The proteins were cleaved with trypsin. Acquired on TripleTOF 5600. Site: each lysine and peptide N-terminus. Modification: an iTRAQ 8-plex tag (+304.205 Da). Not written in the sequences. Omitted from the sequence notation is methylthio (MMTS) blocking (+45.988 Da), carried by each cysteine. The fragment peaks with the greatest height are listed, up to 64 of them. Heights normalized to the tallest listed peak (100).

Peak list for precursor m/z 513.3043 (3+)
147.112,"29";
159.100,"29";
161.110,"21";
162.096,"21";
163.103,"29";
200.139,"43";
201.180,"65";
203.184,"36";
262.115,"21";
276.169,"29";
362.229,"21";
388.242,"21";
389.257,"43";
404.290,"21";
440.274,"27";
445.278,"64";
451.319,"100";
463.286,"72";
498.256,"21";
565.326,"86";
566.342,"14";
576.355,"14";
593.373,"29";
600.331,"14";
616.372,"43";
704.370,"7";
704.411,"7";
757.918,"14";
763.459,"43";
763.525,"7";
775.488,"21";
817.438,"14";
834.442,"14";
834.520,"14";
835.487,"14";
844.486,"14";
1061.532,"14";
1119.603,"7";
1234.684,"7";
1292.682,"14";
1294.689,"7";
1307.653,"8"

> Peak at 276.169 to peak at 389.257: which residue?
The two peaks differ by 113.088; this matches leucine or isoleucine (L/I), residue mass 113.084.

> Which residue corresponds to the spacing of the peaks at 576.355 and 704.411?
For a gap of 128.056, the match is glutamine (Q), with residue mass 128.059.

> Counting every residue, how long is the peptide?
Number of residues: 11.

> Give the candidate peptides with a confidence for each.
GTLQAFNILTR, 99%

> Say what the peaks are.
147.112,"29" [?];
159.100,"29" [?];
161.110,"21" [?];
162.096,"21" [?];
163.103,"29" [?];
200.139,"43" [?];
201.180,"65" [?];
203.184,"36" [?];
262.115,"21" [?];
276.169,"29" [y2];
362.229,"21" [b1];
388.242,"21" [?];
389.257,"43" [y3];
404.290,"21" [?];
440.274,"27" [?];
445.278,"64" [b2-H2O];
451.319,"100" [?];
463.286,"72" [b2];
498.256,"21" [?];
565.326,"86" [?];
566.342,"14" [?];
576.355,"14" [b3];
593.373,"29" [?];
600.331,"14" [?];
616.372,"43" [y5];
704.370,"7" [?];
704.411,"7" [b4];
757.918,"14" [?];
763.459,"43" [y6];
763.525,"7" [?];
775.488,"21" [?];
817.438,"14" [?];
834.442,"14" [?];
834.520,"14" [?];
835.487,"14" [?];
844.486,"14" [?];
1061.532,"14" [?];
1119.603,"7" [?];
1234.684,"7" [?];
1292.682,"14" [?];
1294.689,"7" [?];
1307.653,"8" [?]